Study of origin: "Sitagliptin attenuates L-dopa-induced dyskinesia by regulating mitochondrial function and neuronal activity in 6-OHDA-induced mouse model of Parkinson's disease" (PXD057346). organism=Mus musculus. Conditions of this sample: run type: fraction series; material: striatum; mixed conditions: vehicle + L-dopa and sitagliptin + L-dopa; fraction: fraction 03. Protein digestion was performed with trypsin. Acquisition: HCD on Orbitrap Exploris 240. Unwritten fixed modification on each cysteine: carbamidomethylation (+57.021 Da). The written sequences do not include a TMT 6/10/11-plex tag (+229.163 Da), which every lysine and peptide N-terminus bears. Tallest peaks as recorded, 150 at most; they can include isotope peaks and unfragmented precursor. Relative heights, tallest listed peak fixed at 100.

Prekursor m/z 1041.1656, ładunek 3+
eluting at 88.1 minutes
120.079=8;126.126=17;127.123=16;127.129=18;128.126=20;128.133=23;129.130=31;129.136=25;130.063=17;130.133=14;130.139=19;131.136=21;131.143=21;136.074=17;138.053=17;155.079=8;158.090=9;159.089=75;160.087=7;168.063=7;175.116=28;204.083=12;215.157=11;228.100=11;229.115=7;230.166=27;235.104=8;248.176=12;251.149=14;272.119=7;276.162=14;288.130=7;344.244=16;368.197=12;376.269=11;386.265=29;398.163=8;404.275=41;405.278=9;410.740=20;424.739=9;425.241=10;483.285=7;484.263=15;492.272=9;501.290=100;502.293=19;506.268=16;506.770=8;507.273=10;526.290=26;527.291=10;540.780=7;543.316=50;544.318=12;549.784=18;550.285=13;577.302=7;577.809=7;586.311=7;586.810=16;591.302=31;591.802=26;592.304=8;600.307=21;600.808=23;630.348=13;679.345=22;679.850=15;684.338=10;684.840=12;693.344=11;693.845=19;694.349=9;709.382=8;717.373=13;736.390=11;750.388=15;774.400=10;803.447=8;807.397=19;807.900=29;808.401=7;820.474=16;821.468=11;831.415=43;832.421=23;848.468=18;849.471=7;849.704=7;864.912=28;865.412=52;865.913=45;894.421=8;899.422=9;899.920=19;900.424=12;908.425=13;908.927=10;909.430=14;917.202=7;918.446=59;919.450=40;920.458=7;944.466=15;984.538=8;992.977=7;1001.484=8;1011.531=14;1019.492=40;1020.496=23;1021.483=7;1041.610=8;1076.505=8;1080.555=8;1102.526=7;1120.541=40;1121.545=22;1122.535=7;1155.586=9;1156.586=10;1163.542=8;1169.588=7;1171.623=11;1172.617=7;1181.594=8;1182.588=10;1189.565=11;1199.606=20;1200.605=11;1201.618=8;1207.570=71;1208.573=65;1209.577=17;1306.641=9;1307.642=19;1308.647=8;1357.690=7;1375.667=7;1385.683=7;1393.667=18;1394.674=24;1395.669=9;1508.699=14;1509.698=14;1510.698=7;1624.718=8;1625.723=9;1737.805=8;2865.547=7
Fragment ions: 501.290 is b(2), 159.089 is imm. W, 1207.570 is y(13), 1208.573 is y(13) isotope, 918.446 is y(10), 865.412 is b(12)²⁺ isotope, 543.316 is y(5), 865.913 is b(12)²⁺ 2nd isotope, 831.415 is y(9), 1019.492 is y(11), 919.450 is y(10) isotope, 1120.541 is y(12), 591.302 is b(8)-H2O²⁺, 129.130 is tag reporter, 807.900 is b(11)²⁺ isotope, 386.265 is b(1), 864.912 is b(12)²⁺, 175.116 is y(1), 230.166 is whole tag, 526.290 is y(5)-NH3, 591.802 is b(8)-H2O²⁺ isotope, 129.136 is tag reporter, 1394.674 is y(15) isotope, 832.421 is y(9) isotope, 600.808 is b(8)²⁺ isotope, 1020.496 is y(11) isotope, 128.133 is tag reporter, 1121.545 is y(12) isotope, 131.136 is tag reporter, 600.307 is b(8)²⁺, 131.143 is tag reporter, 128.126 is tag reporter, 1199.606 is b(8), 130.139 is tag reporter, 899.920 is b(13)-NH3²⁺, 502.293 is b(2) isotope, 807.397 is b(11)²⁺, 127.129 is tag reporter, 549.784 is b(7)²⁺, 1393.667 is y(15), 848.468 is b(5), 126.126 is tag reporter, 136.074 is imm. Y, 1209.577 is y(13) 2nd isotope, 127.123 is tag reporter, 820.474 is a(5), 506.268 is b(6)²⁺, 484.263 is b(2)-NH3, 1509.698 is y(16) isotope, 1508.699 is y(16), 276.162 is y(2), 130.133 is tag reporter, 251.149 is b(2)²⁺, 909.430 is b(13)²⁺ 2nd isotope, 1011.531 is b(6), 908.425 is b(13)²⁺, 717.373 is y(7), 630.348 is y(6), 550.285 is b(7)²⁺ isotope, 544.318 is y(5) isotope, 900.424 is b(13)-NH3²⁺ isotope, 368.197 is b(4)²⁺, 684.840 is b(9)-H2O²⁺ isotope, 693.344 is b(9)²⁺, 1200.605 is b(8) isotope, 1189.565 is y(13)-H2O, 774.400 is y(8), 1182.588 is b(8)-NH3, 908.927 is b(13)²⁺ isotope, 425.241 is b(5)²⁺ isotope, 684.338 is b(9)-H2O²⁺, 507.273 is b(6)²⁺ 2nd isotope, 527.291 is y(5)-NH3 isotope, 1395.669 is y(15) 2nd isotope, 158.090 is y(1)-NH3, 424.739 is b(5)²⁺, 899.422 is b(13)-H2O²⁺, 1306.641 is y(14), 1080.555 is b(7)-H2O, 1181.594 is b(8)-H2O, 1001.484 is b(15)²⁺, 592.304 is b(8)-H2O²⁺ 2nd isotope, 120.079 is imm. F, 235.104 is int(SF), 1201.618 is b(8) 2nd isotope, 506.770 is b(6)²⁺ isotope, 155.079 is int(PG), 272.119 is int(SSP), 1357.690 is a(9), 1385.683 is b(9), 920.458 is y(10) 2nd isotope, 540.780 is b(7)-H2O²⁺, 1510.698 is y(16) 2nd isotope, 849.471 is b(5) isotope, 808.401 is b(11)²⁺ 2nd isotope, 1102.526 is b(17)²⁺, 229.115 is int(LD), 288.130 is int(TW), 483.285 is b(2)-H2O, 1375.667 is y(15)-H2O
Best candidate: RDSFLYSTWLDDSVSTTSGGSSPGLTR
P(correct): 99%
PTMs: only the fixed ones; Error: -14.5 ppm; Matched intensity: 78%; Cleavages seen: 22 of 26; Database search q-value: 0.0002; Source protein: Rap1 GTPase-activating protein 1 (Rap1gap, A2ALS5); Protein positions: 604-630; Species: Mus musculus; Stretches of unproven order: S3-F4, L10-D11, P23-L25